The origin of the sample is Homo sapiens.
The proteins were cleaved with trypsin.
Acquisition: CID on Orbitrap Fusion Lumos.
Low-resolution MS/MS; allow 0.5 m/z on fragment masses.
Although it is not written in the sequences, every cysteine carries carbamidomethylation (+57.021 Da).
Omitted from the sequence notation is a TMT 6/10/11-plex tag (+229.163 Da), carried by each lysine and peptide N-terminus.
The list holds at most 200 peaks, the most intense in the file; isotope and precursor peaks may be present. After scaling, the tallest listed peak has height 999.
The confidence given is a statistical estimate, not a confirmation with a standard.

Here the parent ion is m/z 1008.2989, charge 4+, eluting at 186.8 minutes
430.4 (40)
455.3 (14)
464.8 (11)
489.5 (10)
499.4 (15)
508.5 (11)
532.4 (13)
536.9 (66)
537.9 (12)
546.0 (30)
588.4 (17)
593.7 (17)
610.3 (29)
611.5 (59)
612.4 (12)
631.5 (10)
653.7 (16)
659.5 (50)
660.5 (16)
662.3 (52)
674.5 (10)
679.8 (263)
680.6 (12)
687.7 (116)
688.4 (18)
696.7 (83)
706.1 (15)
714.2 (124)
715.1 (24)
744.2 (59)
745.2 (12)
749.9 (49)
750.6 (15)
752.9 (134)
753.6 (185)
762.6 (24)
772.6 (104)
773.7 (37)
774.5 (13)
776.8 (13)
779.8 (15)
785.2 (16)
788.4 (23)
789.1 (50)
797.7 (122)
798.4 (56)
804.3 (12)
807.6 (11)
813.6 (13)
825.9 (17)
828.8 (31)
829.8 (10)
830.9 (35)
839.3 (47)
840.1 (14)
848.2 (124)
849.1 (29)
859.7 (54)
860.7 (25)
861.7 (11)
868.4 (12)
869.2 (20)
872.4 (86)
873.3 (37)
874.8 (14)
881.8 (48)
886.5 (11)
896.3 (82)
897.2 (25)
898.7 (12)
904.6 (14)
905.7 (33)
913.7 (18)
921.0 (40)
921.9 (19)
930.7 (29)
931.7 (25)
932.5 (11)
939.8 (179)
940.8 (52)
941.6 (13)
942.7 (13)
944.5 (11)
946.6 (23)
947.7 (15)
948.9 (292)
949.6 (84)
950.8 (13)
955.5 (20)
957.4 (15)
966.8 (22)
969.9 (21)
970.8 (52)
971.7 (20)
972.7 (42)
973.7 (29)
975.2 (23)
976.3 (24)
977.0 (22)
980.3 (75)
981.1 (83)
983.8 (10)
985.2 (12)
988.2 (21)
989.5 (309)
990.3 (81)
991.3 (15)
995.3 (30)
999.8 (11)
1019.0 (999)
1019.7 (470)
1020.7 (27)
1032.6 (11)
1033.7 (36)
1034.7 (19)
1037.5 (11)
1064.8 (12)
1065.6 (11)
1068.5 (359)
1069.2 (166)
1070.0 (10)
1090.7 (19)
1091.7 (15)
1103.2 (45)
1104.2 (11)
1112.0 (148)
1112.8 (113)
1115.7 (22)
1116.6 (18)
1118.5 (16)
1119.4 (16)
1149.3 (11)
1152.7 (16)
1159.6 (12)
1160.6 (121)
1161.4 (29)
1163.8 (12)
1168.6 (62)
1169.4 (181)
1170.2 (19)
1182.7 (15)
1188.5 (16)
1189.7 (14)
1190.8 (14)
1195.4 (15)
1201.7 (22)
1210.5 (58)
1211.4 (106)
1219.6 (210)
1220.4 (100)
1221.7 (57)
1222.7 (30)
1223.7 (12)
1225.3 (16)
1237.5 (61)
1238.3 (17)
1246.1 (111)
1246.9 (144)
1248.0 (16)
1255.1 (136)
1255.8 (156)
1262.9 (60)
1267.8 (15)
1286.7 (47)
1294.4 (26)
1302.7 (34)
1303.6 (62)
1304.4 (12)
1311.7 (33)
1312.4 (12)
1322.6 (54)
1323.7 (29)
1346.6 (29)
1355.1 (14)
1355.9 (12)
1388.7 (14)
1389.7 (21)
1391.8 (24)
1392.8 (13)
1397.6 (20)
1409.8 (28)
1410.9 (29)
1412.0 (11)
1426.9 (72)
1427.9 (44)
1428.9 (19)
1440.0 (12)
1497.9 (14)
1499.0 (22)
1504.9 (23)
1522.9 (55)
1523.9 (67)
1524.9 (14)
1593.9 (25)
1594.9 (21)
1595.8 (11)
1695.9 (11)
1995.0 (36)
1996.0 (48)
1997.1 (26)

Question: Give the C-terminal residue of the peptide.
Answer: It is arginine (R).

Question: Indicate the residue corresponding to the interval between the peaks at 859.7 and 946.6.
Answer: That is a gap of 86.9, so it matches serine (S) (residue mass 87.0).

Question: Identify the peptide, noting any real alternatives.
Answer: TVGTALSSSGMTSIATNSVPPVSSAAPKPTSWAAIAR [confident]

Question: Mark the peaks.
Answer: y6 687.7 | y9 +PTS 972.7 | y11 +PK 1426.9 | y11²⁺ 714.2 | y15²⁺ 872.4 | y18²⁺ +PPV 1019.0 | y18³⁺ 679.8 | y19²⁺ +V 1068.5 | y20²⁺ +S 1112.0 | y22²⁺ +TN 1219.6 | y23²⁺ +A 1255.1 | y27³⁺ 981.1 | b5 659.5 | b6 +L 772.6 | b7 +S 859.7 | b8 +S 946.6 | b9 +S 1033.7 | b11 +GM 1221.7 | b12 +T 1322.6 | b14 +SI 1522.9 | b15 +A 1593.9 | b15²⁺ 797.7 | b16²⁺ +T 848.2 | b18²⁺ +NS 948.9 | b19 +V 1995.0 | b14-H2O 1504.9 | b18-H2O²⁺ 939.8 | b19-H2O²⁺ 989.5 | y23-H2O²⁺ or y23-NH3²⁺ 1246.1 | b5 M+1 660.5 | b6 M+1 773.7 | b7 M+1 860.7 | b8 M+1 947.7 | y9 M+1 973.7 | b9 M+1 1034.7 | b12 M+1 1323.7 | y11 M+1 1427.9 | b15 M+1 1594.9 | b19 M+1 1996.0